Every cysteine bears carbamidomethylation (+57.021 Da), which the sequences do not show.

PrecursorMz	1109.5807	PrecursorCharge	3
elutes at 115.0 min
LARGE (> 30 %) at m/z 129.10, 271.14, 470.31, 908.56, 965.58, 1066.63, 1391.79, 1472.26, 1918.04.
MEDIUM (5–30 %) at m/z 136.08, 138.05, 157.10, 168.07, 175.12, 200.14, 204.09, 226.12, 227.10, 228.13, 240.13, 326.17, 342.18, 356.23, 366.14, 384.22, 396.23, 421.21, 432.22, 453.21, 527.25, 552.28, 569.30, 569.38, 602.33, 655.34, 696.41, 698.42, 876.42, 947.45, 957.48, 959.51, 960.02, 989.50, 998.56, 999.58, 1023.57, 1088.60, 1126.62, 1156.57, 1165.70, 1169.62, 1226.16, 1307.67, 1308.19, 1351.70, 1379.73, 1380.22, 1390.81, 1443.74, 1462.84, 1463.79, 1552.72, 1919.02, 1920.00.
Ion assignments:
ion	m/z
y1	175.12
y4	470.31
y5	569.38
y6	698.42
y8	908.56
y9	965.58
y10	1066.63
y11	1165.70
y13	1391.79
y13++	696.41
y14	1462.84
y18	1918.04
y18++	959.51
y19++	1023.57
y21++	1169.62
y22++	1226.16
y23++	1307.67
y25++	1379.73
y27++	1443.74
y28++	1472.26
b2	157.10
b3	271.14
b4	384.22
b7	569.30
b10	876.42
b11	989.50
y3-NH3	356.23
b7-NH3	552.28
a2	129.10
internal-NI-CO	200.14
internal-PQ	226.12
internal-PQ(deam)	227.10
internal-NI	228.13
internal-PQ(deam)V	326.17
internal-NIGG	342.18
internal-YEK	421.21
internal-SYIY	527.25
imm(Y)	136.08
y18++ iso1	960.02
Top candidate: GVNIGGAGSYIYEKPQTEAPQ(deam)VTGPIEVPVVR
Conf.: fairly high, 95%
Chemical formula: C149H236N38O48
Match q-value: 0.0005
Protein match: Cysteine-rich protein 2 (Crip2, Q9DCT8)
Taxon: Mus musculus
Precursor neutral mass: 3325.720 Da
Residues the ladder does not order: G1-V2, G6-A7, G8-S9, Y12-E13, P15-E18, P20-Q21, P25-I26, P29-V31

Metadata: The sample derives from Mus musculus. Recorded for this sample: genotype: wild type; material: lung; extract: integral membrane fraction (carbonate-extracted); time: adult. Protein digestion was performed with trypsin.